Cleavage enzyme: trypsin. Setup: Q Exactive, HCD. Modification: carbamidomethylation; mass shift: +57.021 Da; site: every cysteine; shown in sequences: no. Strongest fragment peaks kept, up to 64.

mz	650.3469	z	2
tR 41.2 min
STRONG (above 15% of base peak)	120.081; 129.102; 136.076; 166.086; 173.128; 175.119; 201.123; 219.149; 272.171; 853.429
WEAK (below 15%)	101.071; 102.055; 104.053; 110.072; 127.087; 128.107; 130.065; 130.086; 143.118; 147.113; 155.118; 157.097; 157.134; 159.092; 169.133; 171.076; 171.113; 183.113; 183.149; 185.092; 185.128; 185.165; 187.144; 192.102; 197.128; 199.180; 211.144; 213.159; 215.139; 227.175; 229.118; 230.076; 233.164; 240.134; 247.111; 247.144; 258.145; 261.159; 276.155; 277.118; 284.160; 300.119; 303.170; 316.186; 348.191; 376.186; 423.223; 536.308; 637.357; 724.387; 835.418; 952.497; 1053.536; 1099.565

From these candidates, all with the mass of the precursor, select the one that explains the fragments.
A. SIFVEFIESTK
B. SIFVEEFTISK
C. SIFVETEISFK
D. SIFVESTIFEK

D, sequence SIFVESTIFEK. b and y ions matched in the spectrum: 7 for A, 7 for B, 7 for C and 11 for D.

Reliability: 0.99
Peak identities: y1+ (147.113), y2+ (276.155), y3+ (423.223), y4+ (536.308), y5+ (637.357), y6+ (724.387), y7+ (853.429), y8+ (952.497), y9+ (1099.565), b2+ (201.123), b3+ (348.191), y1-H2O+ (129.102), y1-NH3+ (130.086), y2-H2O+ (258.145), y7-H2O+ (835.418), b2-H2O+ (183.113), a2+ (173.128), internal TI-CO (187.144), internal TI-H2O (197.128), internal TI (215.139), internal FV-CO (219.149), internal VE (229.118), internal IF-CO (233.164), internal FV (247.144), internal IF (261.159), internal FE (277.118), internal FVE (376.186), Imm-E (102.055), Imm-F (120.081)